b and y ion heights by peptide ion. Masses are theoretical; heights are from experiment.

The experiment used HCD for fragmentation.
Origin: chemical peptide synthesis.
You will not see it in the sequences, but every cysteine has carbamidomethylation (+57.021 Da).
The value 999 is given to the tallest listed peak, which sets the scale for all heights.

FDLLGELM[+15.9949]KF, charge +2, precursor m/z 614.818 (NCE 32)
166.086;220 y1
263.103;999 b2
294.181;330 y2
376.187;559 b3
441.217;230 y3
532.278;40 b9++
554.301;150 y4
683.343;60 y5
740.365;939 y6
853.449;380 y7
966.533;180 y8
1081.560;100 y9

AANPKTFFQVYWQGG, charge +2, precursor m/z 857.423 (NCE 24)
143.081;40 b2
257.124;120 b3
261.119;589 y3
447.199;480 y4
482.272;30 b5
503.261;300 b9++
552.795;539 b10++
583.320;50 b6
610.262;270 y5
634.327;350 b11++
709.330;80 y6
727.367;470 b12++
729.364;200 y12++
730.388;90 b7
786.386;40 y13++
791.396;270 b13++
819.907;310 b14++
837.389;50 y7
877.457;130 b8
1005.515;280 b9
1104.584;809 b10
1267.647;999 b11
1453.726;300 b12
1457.721;50 y12

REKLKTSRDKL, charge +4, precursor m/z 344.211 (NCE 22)
132.102;70 y1
264.169;93 b4++
286.151;256 b2
320.866;186 y8+++
328.216;302 b5++
360.206;279 y6++
363.564;163 y9+++
372.216;441 b9+++
414.246;372 b3
414.914;999 b10+++
424.253;488 y7++
480.795;163 y8++
527.330;93 b4
609.364;116 y10++
719.405;93 y6

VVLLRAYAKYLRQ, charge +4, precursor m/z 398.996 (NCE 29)
147.076;40 y1
199.144;140 b2
290.166;60 y4++
303.178;100 y2
354.214;90 y5++
389.732;30 y6++
390.224;20 y9+++
416.262;440 y3
427.919;70 y10+++
465.614;919 y11+++
498.637;559 y12+++
506.782;10 y8++
579.325;999 y4
584.833;70 y9++
641.375;490 y10++
697.917;380 y11++
707.420;160 y5
778.457;50 y6

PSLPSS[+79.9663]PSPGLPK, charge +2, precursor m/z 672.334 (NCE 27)
147.113;50 y1
185.092;360 b2
244.166;400 y2
298.176;400 b3
395.229;30 b4
482.261;20 b5
511.324;300 y5
523.750;290 y10++
580.292;200 y11++
862.407;60 y8
1046.492;999 y10
1100.502;70 b11
1159.576;50 y11
1246.608;70 y12

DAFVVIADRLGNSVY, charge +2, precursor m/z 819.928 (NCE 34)
182.081;70 y1
187.071;160 b2
281.150;50 y2
334.140;999 b3
433.208;529 b4
532.277;180 b5
645.361;30 b6
808.431;110 y7
831.425;10 b8
923.458;130 y8
987.526;90 b9
994.495;330 y9
1100.610;40 b10
1107.579;420 y10
1157.631;40 b11
1206.648;410 y11
1271.674;50 b12
1305.716;90 y12
1358.706;70 b13

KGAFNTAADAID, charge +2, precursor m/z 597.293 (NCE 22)
134.045;30 y1
247.129;220 y2
318.166;20 y3
345.682;10 b7++
381.201;30 b8++
433.193;10 y4
438.714;220 b9++
474.233;779 b10++
530.775;220 b11++
619.320;10 b6
690.357;40 b7
761.394;40 b8
876.421;160 b9
947.458;999 b10
1060.542;20 b11

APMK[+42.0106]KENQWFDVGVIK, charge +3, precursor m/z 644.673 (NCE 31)
147.113;230 y1
169.097;140 b2
260.197;270 y2
359.265;30 y3
364.194;20 b6++
416.287;210 y4
421.215;120 b7++
485.245;140 b8++
515.355;370 y5
578.284;50 b9++
598.338;30 b5
630.382;509 y6
727.381;110 b6
777.451;999 y7
816.941;90 y13++
841.424;270 b7
882.461;180 y14++
930.987;90 y15++
963.530;519 y8
969.482;250 b8
1091.588;40 y9

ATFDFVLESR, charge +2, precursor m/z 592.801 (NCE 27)
173.092;480 b2
175.119;30 y1
262.151;270 y2
375.711;60 y6++
391.194;380 y3
435.187;230 b4
504.278;999 y4
506.759;170 y8++
557.282;50 y9++
582.256;110 b5
603.346;779 y5
681.324;50 b6
750.414;779 y6
865.441;979 y7
1012.510;909 y8
1113.557;30 y9

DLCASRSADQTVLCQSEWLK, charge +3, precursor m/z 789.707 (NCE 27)
147.113;60 y1
229.118;30 b2
260.197;30 y2
389.149;20 b3
446.276;30 y3
475.724;30 y7++
532.266;30 y8++
552.741;20 b10++
575.319;20 y4
581.800;10 y9++
603.264;70 b11++
652.799;20 b12++
662.351;50 y5
709.341;20 b13++
790.409;999 y6
861.388;30 b8
950.440;160 y7
954.468;20 y16++
976.415;40 b9
989.986;50 y17++
1063.524;220 y8
1070.001;50 y18++
1104.474;30 b10
1162.593;40 y9
1205.521;30 b11
1263.640;20 y10
1304.590;50 b12
1417.674;20 b13

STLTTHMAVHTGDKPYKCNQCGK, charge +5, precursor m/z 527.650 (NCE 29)
147.113;185 y1
189.087;699 b2
204.134;171 y2
364.165;157 y3
428.206;71 y10+++
447.700;43 y7++
519.238;214 y13+++
540.269;71 b10++
564.924;228 y14+++
577.758;471 y9++
597.947;57 y15+++
606.266;185 y5
621.626;243 y16+++
641.325;171 b6
641.805;314 y10++
665.306;342 y17+++
699.319;100 y11++
710.992;528 y18+++
727.829;342 y12++
744.675;371 y19+++
766.297;228 y6
772.366;171 b7
778.353;999 y13++
846.883;200 y14++
894.392;71 y7
896.417;57 y15++
931.935;86 y16++
997.456;143 y17++
1154.508;128 y9

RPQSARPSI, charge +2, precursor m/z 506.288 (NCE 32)
132.102;77 y1
219.134;92 y2
254.161;92 b2
316.187;615 y3
348.699;999 b6++
382.220;77 b3
397.225;46 b7++
428.238;446 y8++
440.741;446 b8++
469.252;61 b4
472.288;31 y4
540.289;215 b5
543.325;61 y5
630.357;169 y6
696.390;77 b6
758.416;138 y7
855.468;830 y8

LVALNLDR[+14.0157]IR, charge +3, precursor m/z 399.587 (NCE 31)
175.119;90 y1
213.160;80 b2
229.664;180 y3++
288.203;20 y2
400.741;60 y6++
457.283;110 y7++
458.320;40 y3
492.801;999 y8++
542.335;320 y9++

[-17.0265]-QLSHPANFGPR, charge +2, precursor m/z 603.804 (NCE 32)
272.172;10 y2
329.193;30 y3
379.701;30 y7++
448.230;90 y8++
449.214;280 b4
476.262;30 y4
491.746;20 y9++
546.267;20 b5
590.305;40 y5
617.304;20 b6
661.342;60 y6
731.347;40 b7
758.394;999 y7
878.416;10 b8
895.453;20 y8
935.437;20 b9